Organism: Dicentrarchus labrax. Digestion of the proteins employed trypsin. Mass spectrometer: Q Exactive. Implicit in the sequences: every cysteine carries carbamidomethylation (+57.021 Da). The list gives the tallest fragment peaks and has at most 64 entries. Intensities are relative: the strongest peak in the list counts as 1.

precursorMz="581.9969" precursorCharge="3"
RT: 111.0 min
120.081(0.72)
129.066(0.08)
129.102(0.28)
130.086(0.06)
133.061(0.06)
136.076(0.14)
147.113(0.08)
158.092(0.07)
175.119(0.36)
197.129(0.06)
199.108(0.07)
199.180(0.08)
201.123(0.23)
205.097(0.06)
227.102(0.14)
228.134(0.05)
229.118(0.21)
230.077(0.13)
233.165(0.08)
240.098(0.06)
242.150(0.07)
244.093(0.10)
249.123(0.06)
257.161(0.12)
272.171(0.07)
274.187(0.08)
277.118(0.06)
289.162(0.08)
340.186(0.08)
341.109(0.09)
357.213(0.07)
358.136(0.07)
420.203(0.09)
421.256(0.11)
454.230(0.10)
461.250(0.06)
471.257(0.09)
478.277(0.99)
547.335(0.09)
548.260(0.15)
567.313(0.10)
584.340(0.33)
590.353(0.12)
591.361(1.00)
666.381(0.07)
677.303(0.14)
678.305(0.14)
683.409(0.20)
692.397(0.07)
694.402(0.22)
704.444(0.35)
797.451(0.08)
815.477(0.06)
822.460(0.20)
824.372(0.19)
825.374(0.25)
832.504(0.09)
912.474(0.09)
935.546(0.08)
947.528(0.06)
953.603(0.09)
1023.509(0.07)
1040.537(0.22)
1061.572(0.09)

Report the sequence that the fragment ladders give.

The precursor m/z of 581.9969 at charge 3+ translates to a neutral mass of 1742.969 Da.

The y ladder begins at 19.018 (water plus a proton) and is read from the C-terminus:
y1 175.119: +156.101 = R
y2 274.187: +99.068 = V
y3 421.256: +147.069 = F
y4 478.277: +57.021 = G
y5 591.361: +113.084 = L/I
y6 704.444: +113.083 = L/I
y7 832.504: +128.060 = Q
y8 947.528: +115.024 = D
y9 1061.572: +114.044 = N
MH+ minus the last y ion: 682.40 = a gap (residues unknown)

b series, read from the N-terminus, beginning at a proton (1.007):
b? 357.213: +356.206 = a gap (residues unknown)
b? 471.257: +114.044 = N
b? 584.340: +113.083 = L/I
b? 683.409: +99.069 = V
b? 797.451: +114.042 = N
b? 912.474: +115.023 = D
b? 1040.537: +128.063 = Q

These steps get as far as [gap 356.206]NLVNDQLLGFVR, leaving the gaps open. L is written for L/I.

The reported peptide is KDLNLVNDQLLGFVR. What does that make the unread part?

KDL weighs 356.206, for the gap of 356.206.
Its calculated mass is 1742.968 Da, and the precursor gives 1742.969.

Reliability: 99%
Marked peaks: immonium F = 120.081, y(1)-NH3 = 158.092, y(1) = 175.119, internal DL-CO = 201.123, internal GF = 205.097, b(2)-NH3 = 227.102, internal LN = 228.134, internal DL = 229.118, internal ND = 230.077, internal QL = 242.150, internal DQ = 244.093, y(2)-NH3 = 257.161, y(2) = 274.187, b(3)-NH3 = 340.186, b(3) = 357.213, internal NDQ = 358.136, y(3) = 421.256, b(4)-NH3 = 454.230, y(4)-NH3 = 461.250, b(4) = 471.257, y(4) = 478.277, b(5)-NH3 = 567.313, b(5) = 584.340, y(5) = 591.361, b(6)-NH3 = 666.381, b(6) = 683.409, y(6) = 704.444, b(7) = 797.451, y(7)-NH3 = 815.477, y(7) = 832.504, b(8) = 912.474, y(8) = 947.528, b(9)-NH3 = 1023.509, b(9) = 1040.537, y(9) = 1061.572